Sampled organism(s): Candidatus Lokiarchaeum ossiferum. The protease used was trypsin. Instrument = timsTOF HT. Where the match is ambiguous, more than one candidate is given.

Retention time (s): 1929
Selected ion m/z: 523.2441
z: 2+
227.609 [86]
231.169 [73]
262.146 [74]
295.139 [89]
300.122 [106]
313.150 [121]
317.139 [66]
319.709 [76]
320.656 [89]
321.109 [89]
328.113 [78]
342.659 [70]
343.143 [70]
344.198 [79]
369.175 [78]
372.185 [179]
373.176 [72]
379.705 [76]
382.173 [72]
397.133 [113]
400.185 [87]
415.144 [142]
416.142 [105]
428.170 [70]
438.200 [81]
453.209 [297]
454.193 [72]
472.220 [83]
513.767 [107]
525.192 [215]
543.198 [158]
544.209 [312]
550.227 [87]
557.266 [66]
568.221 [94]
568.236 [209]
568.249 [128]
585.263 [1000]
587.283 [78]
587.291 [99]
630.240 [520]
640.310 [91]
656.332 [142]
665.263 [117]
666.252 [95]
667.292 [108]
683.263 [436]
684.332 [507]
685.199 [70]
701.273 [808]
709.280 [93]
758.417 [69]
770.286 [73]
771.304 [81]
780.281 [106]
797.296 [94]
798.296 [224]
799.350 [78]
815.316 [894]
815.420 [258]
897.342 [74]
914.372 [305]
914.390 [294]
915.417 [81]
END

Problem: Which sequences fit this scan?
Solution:
- DDPSQSANVL, 0.99

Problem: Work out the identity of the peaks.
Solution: y2 at 231.169, int. PSQ-H2O at 295.139, a3 at 300.122, int. PSQ at 313.150, b3 at 328.113, int. SANV at 372.185, b4-H2O at 397.133, int. PSQS at 400.185, b4 at 415.144, b5-H2O at 525.192, b5 at 543.198, int. PSQSAN at 585.263, b6 at 630.240, b7-H2O at 683.263, b7 at 701.273, b8-H2O at 797.296, b8-NH3 at 798.296, b8 at 815.316, y8 at 815.420, b9-NH3 at 897.342, b9 at 914.390

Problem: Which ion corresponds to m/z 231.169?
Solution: m/z 231.169 is labelled y2, which refers to the last 2 residues (VL), charge 1+.

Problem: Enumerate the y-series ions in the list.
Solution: y2 and y8.

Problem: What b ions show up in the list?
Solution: b3, b4, b5, b6, b7, b8 and b9.